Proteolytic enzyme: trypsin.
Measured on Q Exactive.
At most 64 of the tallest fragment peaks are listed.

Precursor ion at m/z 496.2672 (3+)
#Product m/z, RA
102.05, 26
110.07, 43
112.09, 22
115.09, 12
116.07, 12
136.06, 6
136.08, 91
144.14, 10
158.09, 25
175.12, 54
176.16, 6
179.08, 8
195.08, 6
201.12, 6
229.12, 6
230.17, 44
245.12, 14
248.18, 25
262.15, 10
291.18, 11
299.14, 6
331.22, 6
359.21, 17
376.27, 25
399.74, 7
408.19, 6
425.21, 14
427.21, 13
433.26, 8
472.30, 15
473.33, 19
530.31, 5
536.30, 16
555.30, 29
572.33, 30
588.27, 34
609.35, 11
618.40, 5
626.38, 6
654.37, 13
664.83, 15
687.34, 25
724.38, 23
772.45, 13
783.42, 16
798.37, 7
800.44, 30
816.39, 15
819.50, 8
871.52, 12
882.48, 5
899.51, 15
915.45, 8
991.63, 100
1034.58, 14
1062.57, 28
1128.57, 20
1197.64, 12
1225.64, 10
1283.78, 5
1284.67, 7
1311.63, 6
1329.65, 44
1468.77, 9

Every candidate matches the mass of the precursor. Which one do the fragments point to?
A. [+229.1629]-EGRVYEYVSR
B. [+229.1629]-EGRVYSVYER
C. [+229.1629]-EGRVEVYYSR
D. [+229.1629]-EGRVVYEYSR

C = [+229.1629]-EGRVEVYYSR.

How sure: 0.99
What each peak is:
102.05,Imm-E
112.09,Imm-R-NH3
136.08,Imm-Y
158.09,y1-NH3
175.12,y1
201.12,int VE-CO
229.12,int VE
230.17,intact tag
245.12,y2-NH3
262.15,y2
331.22,a1
359.21,b1
408.19,y3-NH3
425.21,y3
555.30,b3-NH3
572.33,b3
588.27,y4
654.37,b4-NH3
687.34,y5
772.45,a5
783.42,b5-NH3
798.37,y6-H2O
800.44,b5
816.39,y6
871.52,a6
882.48,b6-NH3
899.51,b6
915.45,y7
1034.58,a7
1062.57,b7
1128.57,y9
1197.64,a8
1225.64,b8